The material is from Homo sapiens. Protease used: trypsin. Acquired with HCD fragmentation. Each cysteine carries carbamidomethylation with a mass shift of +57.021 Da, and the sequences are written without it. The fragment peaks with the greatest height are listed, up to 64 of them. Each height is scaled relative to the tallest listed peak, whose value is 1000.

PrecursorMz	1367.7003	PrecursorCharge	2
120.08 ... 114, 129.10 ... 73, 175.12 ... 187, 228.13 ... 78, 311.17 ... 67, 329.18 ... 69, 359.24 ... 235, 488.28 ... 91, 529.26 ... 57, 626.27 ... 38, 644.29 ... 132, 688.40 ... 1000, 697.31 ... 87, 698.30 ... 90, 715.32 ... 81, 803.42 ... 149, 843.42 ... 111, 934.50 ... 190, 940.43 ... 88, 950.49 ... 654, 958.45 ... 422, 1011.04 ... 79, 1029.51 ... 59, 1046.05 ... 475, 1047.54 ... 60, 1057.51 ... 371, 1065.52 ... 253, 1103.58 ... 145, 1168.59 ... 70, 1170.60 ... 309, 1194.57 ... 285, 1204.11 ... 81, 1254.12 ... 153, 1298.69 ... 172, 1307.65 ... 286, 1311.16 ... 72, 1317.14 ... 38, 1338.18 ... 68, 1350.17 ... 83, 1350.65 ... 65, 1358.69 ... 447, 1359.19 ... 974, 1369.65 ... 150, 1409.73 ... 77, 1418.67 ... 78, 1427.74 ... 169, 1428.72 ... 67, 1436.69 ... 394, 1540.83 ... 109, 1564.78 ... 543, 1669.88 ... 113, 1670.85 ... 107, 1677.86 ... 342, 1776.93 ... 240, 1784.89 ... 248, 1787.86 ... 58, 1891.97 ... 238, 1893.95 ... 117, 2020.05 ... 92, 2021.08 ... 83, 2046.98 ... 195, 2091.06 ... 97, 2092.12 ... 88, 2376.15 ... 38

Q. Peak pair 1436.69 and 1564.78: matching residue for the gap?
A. The spacing of 128.09 matches lysine (K), whose residue mass is 128.09.

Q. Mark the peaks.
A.
- y1 +R, 175.12
- y3 +AL, 359.24
- y4 +E, 488.28
- y6 +SL, 688.40
- y7 +D, 803.42
- y8 +F, 950.49
- y9 +D, 1065.52
- y10 +E, 1194.57
- y11 +I, 1307.65
- y12 +E, 1436.69
- y13 +K, 1564.78
- y14 +I, 1677.86
- y15 +V, 1776.93
- y16 +D, 1891.97
- y17 +K, 2020.05
- y18^2 +A, 1046.05
- y22^2, 1254.12
- y23^2 +N, 1311.16
- b2 +LN, 228.13
- b3 +T, 329.18
- b5 +AE, 529.26
- b6 +D, 644.29
- b7 +A, 715.32
- b8 +K, 843.42
- b9 +D, 958.45
- b10 +V, 1057.51
- b11 +I, 1170.60
- b12 +K, 1298.69
- b13 +E, 1427.74
- b14 +I, 1540.83
- b16 +ED, 1784.89
- b18 +FD, 2046.98
- b21 +SLE, 2376.15
- y12-H2O, 1418.67
- b3-H2O, 311.17
- b6-H2O, 626.27
- b7-H2O, 697.31
- b7-NH3, 698.30
- b9-H2O, 940.43
- b13-H2O, 1409.73
- prec-H2O^2, 1358.69
- prec-NH3^2, 1359.19
- imm F, 120.08

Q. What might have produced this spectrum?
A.
1. LNTAEDAKDVIKEIEDFDSLEALR [90%]

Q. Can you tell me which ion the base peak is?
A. The peak at m/z 688.40 is y6: the last 6 residues (SLEALR), charge 1+.

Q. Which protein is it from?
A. Ran GTPase-activating protein 1 (RANGAP1, P46060), residues 32 to 55.

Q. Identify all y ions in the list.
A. y1, y3, y4, y6, y7, y8, y9, y10, y11, y12, y13, y14, y15, y16, y17, y18, y22 and y23.